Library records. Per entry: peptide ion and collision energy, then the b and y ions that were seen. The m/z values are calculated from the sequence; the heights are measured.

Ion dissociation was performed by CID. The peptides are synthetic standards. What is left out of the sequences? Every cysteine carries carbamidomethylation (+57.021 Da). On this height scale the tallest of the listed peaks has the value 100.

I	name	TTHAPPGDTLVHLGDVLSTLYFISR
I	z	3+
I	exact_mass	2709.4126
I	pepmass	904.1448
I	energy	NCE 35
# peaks
• 262.151 1 = y2
• 303.156 1 = b6^2
• 340.162 3 = b3
• 343.187 1 = y5^2
• 375.235 1 = y3
• 389.180 1 = b8^2
• 411.199 8 = b4
• 450.253 1 = y7^2
• 496.246 1 = b10^2
• 508.251 1 = b5
• 522.303 3 = y4
• 545.780 1 = b11^2
• 550.311 1 = y9^2
• 605.304 1 = b6
• 614.309 3 = b12^2
• 657.359 1 = y11^2
• 662.326 1 = b7
• 670.852 5 = b13^2
• 685.367 5 = y5
• 699.362 3 = b14^2
• 742.411 3 = y13^2
• 756.876 20 = b15^2
• 777.353 3 = b8
• 798.451 4 = y6
• 806.410 8 = b16^2
• 810.941 8 = y14^2
• 860.475 5 = y15^2
• 862.952 5 = b17^2
• 878.400 2 = b9
• 899.499 1 = y7
• 906.468 1 = b18^2
• 956.992 2 = b19^2
• 967.541 3 = y17^2
• 986.531 7 = y8
• 991.484 3 = b10
• 1013.534 3 = b20^2
• 1053.565 3 = y19^2
• 1090.553 4 = b11
• 1099.615 6 = y9
• 1102.092 2 = y20^2
• 1150.618 100 = y21^2
• 1168.600 2 = b22^2
• 1186.136 17 = y22^2
• 1198.683 6 = y10
• 1225.142 4 = b23^2
• 1227.612 1 = b12
• 1254.666 2 = y23^2
• 1268.658 3 = b24^2
• 1313.710 1 = y11
• 1340.696 1 = b13
• 1370.731 5 = y12
• 1397.717 1 = b14
• 1483.816 2 = y13
• 1512.744 1 = b15
• 1719.943 1 = y15

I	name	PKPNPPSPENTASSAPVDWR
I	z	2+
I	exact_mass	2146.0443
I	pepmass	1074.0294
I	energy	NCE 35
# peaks
• 323.208 1 = b3
• 361.198 28 = y2
• 437.251 1 = b4
• 476.225 1 = y3
• 529.767 1 = b10^2
• 534.303 1 = b5
• 545.270 1 = y10^2
• 575.294 1 = y4
• 580.291 1 = b11^2
• 615.809 1 = b12^2
• 631.356 1 = b6
• 659.325 1 = b13^2
• 672.346 9 = y5
• 715.339 1 = y13^2
• 718.388 1 = b7
• 738.360 1 = b15^2
• 743.383 5 = y6
• 758.855 1 = y14^2
• 807.381 1 = y15^2
• 815.441 1 = b8
• 830.416 3 = y7
• 836.420 1 = b17^2
• 855.908 100 = y16^2
• 893.934 1 = b18^2
• 912.929 1 = y17^2
• 917.448 4 = y8
• 944.484 3 = b9
• 961.456 69 = y18^2
• 986.974 1 = b19^2
• 988.485 3 = y9
• 1025.503 5 = y19^2
• 1058.526 2 = b10
• 1089.532 2 = y10
• 1159.574 1 = b11
• 1203.575 5 = y11
• 1230.611 1 = b12
• 1317.643 1 = b13
• 1332.618 1 = y12
• 1404.675 1 = b14
• 1429.671 9 = y13
• 1475.713 5 = b15
• 1516.703 2 = y14
• 1572.765 1 = b16
• 1613.755 6 = y15
• 1671.834 1 = b17
• 1710.808 13 = y16
• 1786.861 28 = b18
• 1824.851 1 = y17
• 1921.904 2 = y18
• 1972.940 1 = b19

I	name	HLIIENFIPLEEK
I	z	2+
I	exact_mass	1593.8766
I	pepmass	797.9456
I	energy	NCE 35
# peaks
• 251.150 19 = b2
• 276.155 3 = y2
• 360.706 1 = b6^2
• 364.234 14 = b3
• 405.198 3 = y3
• 434.240 1 = b7^2
• 438.247 1 = y7^2
• 477.318 11 = b4
• 490.782 1 = b8^2
• 495.269 1 = y8^2
• 518.282 2 = y4
• 539.308 1 = b9^2
• 606.361 9 = b5
• 615.335 100 = y5
• 616.332 40 = y10^2
• 660.372 1 = b11^2
• 720.404 7 = b6
• 728.419 15 = y6
• 729.416 8 = y12^2
• 867.472 17 = b7
• 875.487 6 = y7
• 980.556 74 = b8
• 989.530 17 = y8
• 1077.609 1 = b9
• 1118.573 23 = y9
• 1190.693 5 = b10
• 1231.657 40 = y10
• 1319.736 8 = b11
• 1344.741 51 = y11
• 1448.778 3 = b12
• 1457.825 3 = y12

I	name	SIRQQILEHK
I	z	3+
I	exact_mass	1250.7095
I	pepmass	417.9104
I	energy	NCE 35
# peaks
• 142.589 1 = y2^2
• 147.113 2 = y1
• 179.116 1 = b3^2
• 201.123 5 = b2
• 207.111 1 = y3^2
• 243.145 2 = b4^2
• 263.653 4 = y4^2
• 284.172 9 = y2
• 307.174 9 = b5^2
• 320.195 2 = y5^2
• 357.224 2 = b3
• 363.716 7 = b6^2
• 384.224 1 = y6^2
• 413.214 1 = y3
• 420.259 1 = b7^2
• 448.253 1 = y7^2
• 484.780 1 = b8^2
• 485.283 4 = b4
• 526.298 100 = y4
• 526.304 100 = y8^2
• 553.309 6 = b9^2
• 582.846 1 = y9^2
• 613.342 19 = b5
• 639.382 8 = y5
• 726.426 5 = b6
• 767.441 1 = y6
• 839.510 1 = b7
• 895.500 1 = y7
• 968.552 1 = b8